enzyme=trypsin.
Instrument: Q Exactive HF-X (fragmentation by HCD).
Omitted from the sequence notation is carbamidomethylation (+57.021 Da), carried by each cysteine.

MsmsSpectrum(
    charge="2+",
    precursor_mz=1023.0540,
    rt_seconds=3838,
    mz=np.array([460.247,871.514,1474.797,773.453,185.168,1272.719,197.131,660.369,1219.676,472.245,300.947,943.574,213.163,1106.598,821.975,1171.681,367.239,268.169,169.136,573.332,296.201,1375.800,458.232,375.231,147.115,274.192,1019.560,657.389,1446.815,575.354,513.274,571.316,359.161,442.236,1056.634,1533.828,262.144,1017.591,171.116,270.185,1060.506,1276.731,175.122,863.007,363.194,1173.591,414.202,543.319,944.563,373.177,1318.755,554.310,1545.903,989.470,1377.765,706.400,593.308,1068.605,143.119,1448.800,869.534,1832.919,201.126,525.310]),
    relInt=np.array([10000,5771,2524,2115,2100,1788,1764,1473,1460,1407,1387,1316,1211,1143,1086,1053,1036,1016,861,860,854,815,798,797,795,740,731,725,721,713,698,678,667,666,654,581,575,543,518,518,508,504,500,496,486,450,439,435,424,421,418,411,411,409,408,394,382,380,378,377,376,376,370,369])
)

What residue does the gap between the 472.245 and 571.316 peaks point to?
The gap is 99.071, which matches valine (V), residue mass 99.068.

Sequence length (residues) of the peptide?
It has 19 residues.

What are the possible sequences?
  VIGSDVW(+15.99)TDLAVLSIPSEK 90%

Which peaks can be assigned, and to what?
ion	m/z
y1	147.115
y3	363.194
y4	460.247
y5	573.332
y6	660.369
y7	773.453
y10	1056.634
y11	1171.681
y12	1272.719
y13	1474.797
b2	213.163
b3	270.185
b5	472.245
b6	571.316
b9	989.470
b11	1173.591
y4-H2O	442.236
a2	185.168
a6	543.319
internal IG-CO	143.119
internal IG	171.116
internal LS	201.126
internal GSDV	359.161
internal IGSD	373.177